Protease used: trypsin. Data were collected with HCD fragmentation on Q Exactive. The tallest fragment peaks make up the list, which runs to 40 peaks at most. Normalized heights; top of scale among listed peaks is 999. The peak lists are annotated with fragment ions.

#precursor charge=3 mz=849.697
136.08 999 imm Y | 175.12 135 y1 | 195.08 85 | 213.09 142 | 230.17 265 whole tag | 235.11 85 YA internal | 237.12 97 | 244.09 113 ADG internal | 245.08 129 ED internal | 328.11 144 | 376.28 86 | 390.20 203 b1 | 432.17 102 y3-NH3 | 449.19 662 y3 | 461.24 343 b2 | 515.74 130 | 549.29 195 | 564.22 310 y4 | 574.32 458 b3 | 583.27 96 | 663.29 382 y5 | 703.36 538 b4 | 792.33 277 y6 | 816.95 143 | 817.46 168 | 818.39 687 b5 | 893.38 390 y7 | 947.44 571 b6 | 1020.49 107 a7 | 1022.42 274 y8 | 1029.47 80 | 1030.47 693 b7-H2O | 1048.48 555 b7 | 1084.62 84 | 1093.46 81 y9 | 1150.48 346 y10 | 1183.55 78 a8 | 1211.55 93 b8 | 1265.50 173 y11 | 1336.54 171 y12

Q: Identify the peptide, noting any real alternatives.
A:
* (tmt)-C(cam)ALEDETYADGAETEVDC(cam)NR: 99%

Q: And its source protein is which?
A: Follistatin-related protein 1 (FSTL1, Q12841), residues 233 to 252.